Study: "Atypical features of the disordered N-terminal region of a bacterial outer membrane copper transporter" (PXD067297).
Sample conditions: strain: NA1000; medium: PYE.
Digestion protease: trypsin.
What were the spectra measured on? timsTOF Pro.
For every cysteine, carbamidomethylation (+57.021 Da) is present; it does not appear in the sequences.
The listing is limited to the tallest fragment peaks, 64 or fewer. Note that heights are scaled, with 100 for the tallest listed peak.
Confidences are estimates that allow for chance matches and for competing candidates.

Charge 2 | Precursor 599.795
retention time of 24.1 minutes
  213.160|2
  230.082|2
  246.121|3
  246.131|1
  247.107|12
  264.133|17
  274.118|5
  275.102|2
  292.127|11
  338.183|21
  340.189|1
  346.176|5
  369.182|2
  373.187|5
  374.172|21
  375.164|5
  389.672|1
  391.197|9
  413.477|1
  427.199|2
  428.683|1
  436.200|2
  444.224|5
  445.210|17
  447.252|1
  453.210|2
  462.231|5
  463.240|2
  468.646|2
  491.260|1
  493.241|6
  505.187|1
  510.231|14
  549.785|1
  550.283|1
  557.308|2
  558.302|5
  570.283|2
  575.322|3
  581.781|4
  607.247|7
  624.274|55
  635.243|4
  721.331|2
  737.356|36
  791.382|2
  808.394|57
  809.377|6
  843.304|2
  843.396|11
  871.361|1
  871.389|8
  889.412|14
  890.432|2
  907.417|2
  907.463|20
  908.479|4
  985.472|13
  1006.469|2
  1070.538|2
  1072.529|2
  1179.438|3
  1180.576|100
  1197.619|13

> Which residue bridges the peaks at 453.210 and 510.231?
Gap 57.021: glycine (G), residue mass 57.021.

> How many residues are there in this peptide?
The peptide is 10 residues long.

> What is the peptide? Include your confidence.
QYVAINGDYR (confident, 99%)

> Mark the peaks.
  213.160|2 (none)
  230.082|2 (none)
  246.121|3 (none)
  246.131|1 (none)
  247.107|12 (none)
  264.133|17 (a2)
  274.118|5 (b2-H2O)
  275.102|2 (b2-NH3)
  292.127|11 (b2)
  338.183|21 (y2)
  340.189|1 (none)
  346.176|5 (none)
  369.182|2 (y6++)
  373.187|5 (b3-H2O)
  374.172|21 (b3-NH3)
  375.164|5 (none)
  389.672|1 (none)
  391.197|9 (b3)
  413.477|1 (none)
  427.199|2 (none)
  428.683|1 (none)
  436.200|2 (none)
  444.224|5 (b4-H2O)
  445.210|17 (b4-NH3)
  447.252|1 (none)
  453.210|2 (y3)
  462.231|5 (b4)
  463.240|2 (none)
  468.646|2 (none)
  491.260|1 (none)
  493.241|6 (none)
  505.187|1 (none)
  510.231|14 (y4)
  549.785|1 (none)
  550.283|1 (none)
  557.308|2 (b5-H2O)
  558.302|5 (none)
  570.283|2 (none)
  575.322|3 (b5)
  581.781|4 (none)
  607.247|7 (y5-NH3)
  624.274|55 (y5)
  635.243|4 (none)
  721.331|2 (none)
  737.356|36 (y6)
  791.382|2 (none)
  808.394|57 (y7)
  809.377|6 (none)
  843.304|2 (none)
  843.396|11 (b8-H2O)
  871.361|1 (none)
  871.389|8 (none)
  889.412|14 (none)
  890.432|2 (y8-NH3)
  907.417|2 (none)
  907.463|20 (y8)
  908.479|4 (none)
  985.472|13 (none)
  1006.469|2 (b9-H2O)
  1070.538|2 (y9)
  1072.529|2 (none)
  1179.438|3 (none)
  1180.576|100 (none)
  1197.619|13 (none)

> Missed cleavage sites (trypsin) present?
No.

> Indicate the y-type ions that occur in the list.
y2, y3, y4, y5, y6, y7, y8 and y9.

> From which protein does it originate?
Arginine biosynthesis bifunctional protein ArgJ (argJ, Q9A3Y4), residues 393 to 402.